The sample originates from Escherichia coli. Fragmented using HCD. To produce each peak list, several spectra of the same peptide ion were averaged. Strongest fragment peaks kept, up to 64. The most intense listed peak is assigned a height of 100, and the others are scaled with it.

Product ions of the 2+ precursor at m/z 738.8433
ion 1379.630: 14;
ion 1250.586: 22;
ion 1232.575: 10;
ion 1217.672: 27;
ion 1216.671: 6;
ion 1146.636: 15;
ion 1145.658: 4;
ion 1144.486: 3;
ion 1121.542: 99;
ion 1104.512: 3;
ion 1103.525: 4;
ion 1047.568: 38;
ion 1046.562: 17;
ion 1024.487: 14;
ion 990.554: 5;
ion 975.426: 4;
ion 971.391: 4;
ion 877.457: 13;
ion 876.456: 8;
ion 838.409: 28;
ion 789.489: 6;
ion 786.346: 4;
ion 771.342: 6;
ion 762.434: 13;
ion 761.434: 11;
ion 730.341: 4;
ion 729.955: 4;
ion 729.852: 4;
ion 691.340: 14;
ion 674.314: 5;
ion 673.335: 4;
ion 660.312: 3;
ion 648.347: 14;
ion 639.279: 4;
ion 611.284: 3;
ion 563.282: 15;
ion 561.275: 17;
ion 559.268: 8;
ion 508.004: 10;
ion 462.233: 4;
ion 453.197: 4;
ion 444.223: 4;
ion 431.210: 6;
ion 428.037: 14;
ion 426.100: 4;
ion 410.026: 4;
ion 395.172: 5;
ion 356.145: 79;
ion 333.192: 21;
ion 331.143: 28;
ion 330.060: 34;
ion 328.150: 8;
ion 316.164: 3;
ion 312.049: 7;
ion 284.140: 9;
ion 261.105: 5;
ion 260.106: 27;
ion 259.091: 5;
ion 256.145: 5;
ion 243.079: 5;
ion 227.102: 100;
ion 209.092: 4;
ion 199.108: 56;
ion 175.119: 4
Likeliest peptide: PEEPWFQTEWK
Est. probability: 99%
PTMs: none
Elemental formula: C71H93N15O20
Calculated monoisotopic mass: 1475.6721 Da
Bond coverage: 9 of 10
Source protein: L-arabinose-binding periplasmic protein (araF, P02924)
Location: 35-45
Residues the ladder does not order: W10-K11
Annotation:
y2	333.19
y3	462.23
y4	563.28
y5	691.34
y6	838.41
y7	1024.49
y8	1121.54
y8^2	561.28
y9	1250.59
y10	1379.63
b2	227.10
b3	356.15
b4	453.20
b5	639.28
b6	786.35
b9	1144.49
y2-17	316.16
y3-18	444.22
y5-18	673.34
y5-17	674.31
y8-18	1103.53
y8-17	1104.51
y9-18	1232.58
b2-18	209.09
a2	199.11
a3	328.15
a5	611.28
internal-PW-28	256.15
internal-EE	259.09
internal-PW	284.14
internal-PWF	431.21
internal-PWFQ	559.27
internal-PWFQT	660.31